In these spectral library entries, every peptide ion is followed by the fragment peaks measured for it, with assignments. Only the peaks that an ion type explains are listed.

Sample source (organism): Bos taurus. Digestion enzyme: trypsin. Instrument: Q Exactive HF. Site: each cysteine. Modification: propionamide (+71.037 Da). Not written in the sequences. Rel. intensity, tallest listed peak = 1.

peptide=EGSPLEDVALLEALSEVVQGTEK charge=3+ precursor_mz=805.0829
217.082, 0.169 (internal SE)
243.134, 0.333 (internal LE)
258.143, 0.209 (y2-H2O)
274.105, 0.127 (b3)
314.170, 0.202 (internal LEA)
434.222, 0.487 (y4)
545.260, 0.212 (y5-NH3)
562.280, 0.353 (y5)
661.347, 0.470 (y6)
760.414, 0.442 (y7)
880.403, 0.273 (b9-H2O)
889.457, 0.506 (y8)
898.405, 0.208 (b9)
976.498, 1.000 (y9)
993.489, 0.244 (b10-H2O)
1011.501, 0.553 (b10)
1089.566, 0.305 (y10)
1160.595, 0.195 (y11)
1253.599, 0.127 (b12)
1324.662, 0.267 (b13)
Match probability: 99%

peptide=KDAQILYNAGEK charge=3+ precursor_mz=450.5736
101.071, 0.089 (imm Q)
102.055, 0.134 (imm E)
129.102, 0.332 (y1-H2O)
130.086, 0.131 (y1-NH3)
136.076, 0.879 (imm Y)
147.112, 0.192 (y1)
186.088, 0.080 (internal NA)
244.129, 0.103 (b2)
258.146, 0.078 (y2-H2O)
278.114, 0.118 (internal YN)
315.129, 0.060 (internal DAQ)
315.168, 0.085 (b3)
333.178, 0.239 (y3)
391.197, 0.059 (internal LYN)
404.214, 0.349 (y4)
426.198, 0.248 (b4-NH3)
443.224, 0.325 (b4)
501.233, 0.090 (y5-NH3)
518.256, 0.391 (y5)
528.314, 0.189 (a5)
539.280, 0.216 (b5-NH3)
556.308, 0.709 (b5)
669.391, 0.161 (b6)
681.318, 1.000 (y6)
794.405, 0.189 (y7)
Match probability: 99%

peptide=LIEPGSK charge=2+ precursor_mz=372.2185
60.045, 0.026 (imm S)
70.066, 0.166 (imm P)
84.045, 0.129 (imm E-H2O)
84.081, 0.205 (imm K-NH3)
86.097, 1.000 (imm L/I)
102.055, 0.048 (imm E)
129.102, 0.218 (y1-H2O)
130.086, 0.060 (y1-NH3)
147.113, 0.150 (y1)
155.080, 0.025 (internal PG)
199.181, 0.470 (a2)
227.175, 0.132 (b2)
234.144, 0.030 (y2)
243.134, 0.021 (internal IE)
291.165, 0.061 (y3)
363.214, 0.034 (prec-H2O(2+))
388.218, 0.277 (y4)
499.251, 0.241 (y5-H2O)
517.261, 0.136 (y5)
630.346, 0.073 (y6)
Match probability: 99%